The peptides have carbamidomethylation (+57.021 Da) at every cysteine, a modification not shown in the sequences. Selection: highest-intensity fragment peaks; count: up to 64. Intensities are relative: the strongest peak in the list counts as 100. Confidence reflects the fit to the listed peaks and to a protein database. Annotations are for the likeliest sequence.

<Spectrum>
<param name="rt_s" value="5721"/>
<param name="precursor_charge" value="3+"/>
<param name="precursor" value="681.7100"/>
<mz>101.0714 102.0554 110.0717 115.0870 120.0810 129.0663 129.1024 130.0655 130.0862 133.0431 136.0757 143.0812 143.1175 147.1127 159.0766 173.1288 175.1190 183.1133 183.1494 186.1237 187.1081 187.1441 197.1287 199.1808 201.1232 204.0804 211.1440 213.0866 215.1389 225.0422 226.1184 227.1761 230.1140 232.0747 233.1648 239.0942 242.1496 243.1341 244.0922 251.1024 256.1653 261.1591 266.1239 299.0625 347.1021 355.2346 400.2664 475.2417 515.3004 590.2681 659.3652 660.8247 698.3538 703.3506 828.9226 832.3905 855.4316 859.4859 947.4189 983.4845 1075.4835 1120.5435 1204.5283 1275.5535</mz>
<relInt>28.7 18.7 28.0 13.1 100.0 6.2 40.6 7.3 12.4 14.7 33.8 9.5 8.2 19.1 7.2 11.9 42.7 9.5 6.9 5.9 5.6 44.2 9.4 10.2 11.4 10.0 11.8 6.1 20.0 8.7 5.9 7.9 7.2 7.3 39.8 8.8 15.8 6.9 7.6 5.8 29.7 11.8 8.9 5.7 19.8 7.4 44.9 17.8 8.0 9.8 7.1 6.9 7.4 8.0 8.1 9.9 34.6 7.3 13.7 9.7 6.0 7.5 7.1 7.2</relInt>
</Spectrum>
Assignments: {"175.1190": "y1", "400.2664": "y3", "855.4316": "y7", "983.4845": "y8", "1120.5435": "y9", "143.0812": "b2", "256.1653": "b3", "828.9226": "y14-NH3++", "115.0870": "a2", "355.2346": "int LLQ", "101.0714": "imm(Q)", "110.0717": "imm(H)"}
First choice: AALLQLLAQHQPQDDPKR picked at isotope +1
Reliability: 90%
Modified residues: none
Chemical formula: C89H148N28O27
Matched intensity: 27%
Bond coverage: 7 of 17
Source protein: Cyclin-dependent kinase 13 (CDK13, Q14004)
Species: Homo sapiens
Observed mass: 2042.108 Da (M+1 peak)

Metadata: The sample material stems from Homo sapiens. Conditions of this sample: material: peripheral blood mononuclear cells; treatment: untreated control; extract: nuclear proteins; method: Q Exactive LC-MS/MS. The digestion used trypsin. Fragmentation was carried out by HCD.